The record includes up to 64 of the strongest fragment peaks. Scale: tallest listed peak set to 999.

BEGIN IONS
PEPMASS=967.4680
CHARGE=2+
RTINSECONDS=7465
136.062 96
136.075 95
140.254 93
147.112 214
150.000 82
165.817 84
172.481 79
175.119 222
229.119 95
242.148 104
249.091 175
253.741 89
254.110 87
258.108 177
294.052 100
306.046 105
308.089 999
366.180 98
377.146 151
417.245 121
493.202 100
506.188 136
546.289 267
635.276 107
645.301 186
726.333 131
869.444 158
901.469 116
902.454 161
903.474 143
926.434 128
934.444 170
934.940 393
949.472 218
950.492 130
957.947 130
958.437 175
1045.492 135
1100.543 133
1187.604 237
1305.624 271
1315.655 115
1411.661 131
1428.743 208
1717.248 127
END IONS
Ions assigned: y1 +K 147.11 | y4 +AAQ 417.25 | y5 +E 546.29 | y8 +QQV 901.47 | y11 +SAQ 1187.60 | y12 +Q 1315.66 | y13 +L 1428.74 | b2 +TM[+15.9949] 249.09 | b3 +Q 377.15 | b4 +E 506.19
Suggested sequence: TM[+15.9949]QELQSAQQQVEAAQK
Conf.: firm
PTMs: oxidation on M2 | Monoisotopic mass: 1932.9211 Da | Matched intensity: 23% | Backbone bonds with an ion: 9 of 16 | Protein: KN motif and ankyrin repeat domain-containing protein 2 (kank2, X1WE18) | Position in protein: 366-382 | Neutral mass: 1932.921 Da | Order not fixed by the main ion series: T1-M2, S7-Q9, Q10-V12, A14-Q16

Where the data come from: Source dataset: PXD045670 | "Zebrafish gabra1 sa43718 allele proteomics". Organism of origin: Danio rerio. Proteomics of whole brain homogenates from zebrafish larvae carrying the gabra1 sa43718 nonsense allele compared with wildtype siblings. Pools of nine brains per genotype with two biological replicates were analysed to find proteins with abnormal expression after loss of gabra1 function. The digest was prepared with trypsin. Acquired on Q Exactive.